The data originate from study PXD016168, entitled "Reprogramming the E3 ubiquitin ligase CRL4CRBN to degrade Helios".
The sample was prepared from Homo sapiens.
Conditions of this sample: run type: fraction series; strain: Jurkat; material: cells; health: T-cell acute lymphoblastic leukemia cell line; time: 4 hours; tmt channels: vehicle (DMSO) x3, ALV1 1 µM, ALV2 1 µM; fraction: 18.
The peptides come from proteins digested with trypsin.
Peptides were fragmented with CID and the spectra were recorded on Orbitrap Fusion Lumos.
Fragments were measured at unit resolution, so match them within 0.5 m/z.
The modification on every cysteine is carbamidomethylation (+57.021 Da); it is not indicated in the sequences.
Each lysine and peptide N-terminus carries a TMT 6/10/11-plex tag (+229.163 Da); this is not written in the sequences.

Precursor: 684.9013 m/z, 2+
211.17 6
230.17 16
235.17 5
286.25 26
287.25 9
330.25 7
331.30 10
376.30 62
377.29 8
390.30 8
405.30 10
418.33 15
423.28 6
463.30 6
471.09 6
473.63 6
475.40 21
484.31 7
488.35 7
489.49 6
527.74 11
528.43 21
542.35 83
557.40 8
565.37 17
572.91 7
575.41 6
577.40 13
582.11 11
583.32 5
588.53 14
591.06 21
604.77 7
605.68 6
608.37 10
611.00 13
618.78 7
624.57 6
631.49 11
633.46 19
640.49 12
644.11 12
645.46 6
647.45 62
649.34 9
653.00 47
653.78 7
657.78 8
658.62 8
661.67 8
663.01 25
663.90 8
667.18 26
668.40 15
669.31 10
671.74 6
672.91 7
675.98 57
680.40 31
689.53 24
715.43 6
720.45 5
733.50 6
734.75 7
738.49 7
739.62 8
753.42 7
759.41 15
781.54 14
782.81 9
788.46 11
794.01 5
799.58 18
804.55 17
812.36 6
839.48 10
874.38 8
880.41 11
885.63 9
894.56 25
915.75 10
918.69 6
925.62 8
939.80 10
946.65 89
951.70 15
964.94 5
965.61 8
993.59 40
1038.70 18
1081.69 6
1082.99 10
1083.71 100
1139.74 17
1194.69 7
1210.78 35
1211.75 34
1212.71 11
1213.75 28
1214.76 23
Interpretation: GMFDTLVK (confident, 99%)
Calculated mass: 1367.7889 Da; Precursor error: -0.6 ppm; Share of listed intensity explained: 24%; Cleavages seen: 7 of 7; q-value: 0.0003; Species: Homo sapiens; Measured neutral mass: 1367.788 Da; Residues the ladder does not order: none
What each peak is: 287.25: b1, 376.30: y1, 377.29: y1 M+1, 390.30: a2, 418.33: b2, 475.40: y2, 565.37: b3, 588.53: y3, 675.98: precursor-H2O^2, 680.40: b4, 689.53: y4, 753.42: a5, 781.54: b5, 804.55: y5, 894.56: b6, 951.70: y6, 965.61: a7, 993.59: b7